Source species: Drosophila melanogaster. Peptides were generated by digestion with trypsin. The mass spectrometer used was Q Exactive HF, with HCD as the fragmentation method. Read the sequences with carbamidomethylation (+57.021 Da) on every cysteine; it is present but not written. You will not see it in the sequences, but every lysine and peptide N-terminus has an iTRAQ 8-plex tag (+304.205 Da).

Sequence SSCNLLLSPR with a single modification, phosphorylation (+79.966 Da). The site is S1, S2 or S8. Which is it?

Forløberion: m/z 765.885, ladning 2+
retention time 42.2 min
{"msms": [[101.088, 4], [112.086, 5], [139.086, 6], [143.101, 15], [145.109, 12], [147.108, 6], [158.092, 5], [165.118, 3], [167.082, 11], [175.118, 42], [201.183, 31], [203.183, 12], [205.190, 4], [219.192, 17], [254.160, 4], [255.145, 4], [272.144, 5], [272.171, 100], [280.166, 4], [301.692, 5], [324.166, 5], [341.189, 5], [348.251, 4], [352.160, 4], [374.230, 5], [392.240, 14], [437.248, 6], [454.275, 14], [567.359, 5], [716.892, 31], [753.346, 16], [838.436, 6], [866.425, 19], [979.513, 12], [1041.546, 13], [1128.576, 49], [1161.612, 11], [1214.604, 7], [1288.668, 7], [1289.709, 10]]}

The ions b4 at 753.346, b5 at 866.425 and b6 at 979.513 fit S8 and not S2. Checked against b1 at 392.240, b4 at 753.346 and b5 at 866.425: S8 fits, no fit for S1. The modification resides on S8; written in full, SSCNLLLS[+79.9663]PR.

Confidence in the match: 99%
What each peak is: 272.171 [y2], 175.118 [y1], 716.892 [precursor-H3PO4++], 866.425 [b5], 753.346 [b4], 454.275 [y4-H3PO4], 392.240 [b1], 1041.546 [y9-H3PO4], 979.513 [b6], 1161.612 [b8-H3PO4], 838.436 [a5], 324.166 [y5-H2O++], 112.086 [immonium R-NH3], 341.189 [y3-H3PO4], 158.092 [y1-NH3], 567.359 [y5-H3PO4], 254.160 [y2-H2O], 255.145 [y2-NH3]